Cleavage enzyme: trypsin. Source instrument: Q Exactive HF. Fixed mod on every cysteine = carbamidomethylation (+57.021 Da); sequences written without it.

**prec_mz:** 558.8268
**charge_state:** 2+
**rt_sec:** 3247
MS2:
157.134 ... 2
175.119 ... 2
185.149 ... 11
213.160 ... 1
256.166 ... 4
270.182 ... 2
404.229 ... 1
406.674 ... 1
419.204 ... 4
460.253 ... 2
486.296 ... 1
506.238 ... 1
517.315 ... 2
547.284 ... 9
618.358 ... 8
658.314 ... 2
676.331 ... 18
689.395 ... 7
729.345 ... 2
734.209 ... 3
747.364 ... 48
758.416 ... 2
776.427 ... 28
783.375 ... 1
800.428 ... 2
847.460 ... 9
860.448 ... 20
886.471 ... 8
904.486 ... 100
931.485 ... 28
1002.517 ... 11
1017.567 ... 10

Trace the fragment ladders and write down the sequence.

The precursor appears at m/z 558.8268 with charge 2+; its neutral mass is 1115.639 Da.

y ions read from the C-terminal end; the starting point is water plus a proton (19.018):
y1 175.119: +156.101 = R
y3 404.229: +229.110 = a gap (could be Q + T, in either order)
y4 517.315: +113.086 = L/I
y5 618.358: +101.043 = T
y6 689.395: +71.037 = A
y7 776.427: +87.032 = S
y8 847.460: +71.033 = A
y9 904.486: +57.026 = G
y10 1017.567: +113.081 = L/I
End of the y ladder to MH+: 99.08 = V

Reading the b ions from the N-terminus, with a proton (1.007) as the start:
b2 213.160: +212.153 = a gap (could be L/I + V, in either order)
b3 270.182: +57.022 = G

The steps fix VLGASATL[229.110 Da]R, where a mass stands for residues that they leave open. Leu and Ile weigh the same, so both are written L.

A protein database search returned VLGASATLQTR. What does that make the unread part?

229.110 Da is QT, whose residues add up to 229.106.
Peptide mass: 1115.630 Da (calculated).

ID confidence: fairly confident
Assigned peaks:
* 175.119 = y1
* 404.229 = y3
* 517.315 = y4
* 618.358 = y5
* 689.395 = y6
* 776.427 = y7
* 847.460 = y8
* 904.486 = y9
* 1017.567 = y10
* 213.160 = b2
* 270.182 = b3
* 758.416 = y7-H2O
* 886.471 = y9-H2O